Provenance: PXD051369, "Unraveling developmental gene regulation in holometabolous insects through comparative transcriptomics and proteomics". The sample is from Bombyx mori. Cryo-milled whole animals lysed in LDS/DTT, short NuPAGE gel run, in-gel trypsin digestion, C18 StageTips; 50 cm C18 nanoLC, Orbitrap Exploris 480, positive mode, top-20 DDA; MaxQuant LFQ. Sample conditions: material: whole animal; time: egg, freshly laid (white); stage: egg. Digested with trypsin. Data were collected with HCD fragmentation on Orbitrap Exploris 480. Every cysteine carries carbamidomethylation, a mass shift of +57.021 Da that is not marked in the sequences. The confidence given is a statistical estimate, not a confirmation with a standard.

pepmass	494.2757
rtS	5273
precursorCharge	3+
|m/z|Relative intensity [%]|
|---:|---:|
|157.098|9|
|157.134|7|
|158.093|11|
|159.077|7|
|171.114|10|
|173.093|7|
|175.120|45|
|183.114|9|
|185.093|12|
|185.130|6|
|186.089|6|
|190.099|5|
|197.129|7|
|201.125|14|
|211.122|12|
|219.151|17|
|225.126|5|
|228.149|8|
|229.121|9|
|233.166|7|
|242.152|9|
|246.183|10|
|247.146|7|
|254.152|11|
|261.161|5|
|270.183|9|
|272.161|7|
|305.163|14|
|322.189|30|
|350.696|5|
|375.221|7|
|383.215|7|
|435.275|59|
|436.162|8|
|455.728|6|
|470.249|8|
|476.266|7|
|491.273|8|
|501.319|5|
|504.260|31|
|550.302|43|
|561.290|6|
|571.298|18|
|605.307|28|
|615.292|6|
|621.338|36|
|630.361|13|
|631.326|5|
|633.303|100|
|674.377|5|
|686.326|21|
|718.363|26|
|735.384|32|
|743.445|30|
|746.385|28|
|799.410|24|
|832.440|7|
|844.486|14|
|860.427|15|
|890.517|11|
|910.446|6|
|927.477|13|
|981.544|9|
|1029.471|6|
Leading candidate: ATDLVHGLIADEVK
Reliability: 90%
Alternatives: nothing close
Molecular formula: C65H109N17O22; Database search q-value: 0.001; Source protein: palmitoyl-protein hydrolase (692950, Q2F5Q1); Protein positions: 86-99; Order not fixed by the main ion series: A1-T2, D3-V5, G7-L8, A10-D11, V13-K14
Interpreted peaks: {"844.486": "y8", "246.183": "y2", "981.544": "y9", "491.273": "y9^2+", "375.221": "y3", "173.093": "b2", "561.290": "y5", "674.377": "y6"}
Likely also present: ARFEELNADLFR (3+, m/z 494.26): y1 175.120, b2 228.149, y2 322.189, y3 435.275, b4 504.260, y4 550.302, y5 621.338, b5 633.303, y6 735.384, b6 746.385, b7 860.427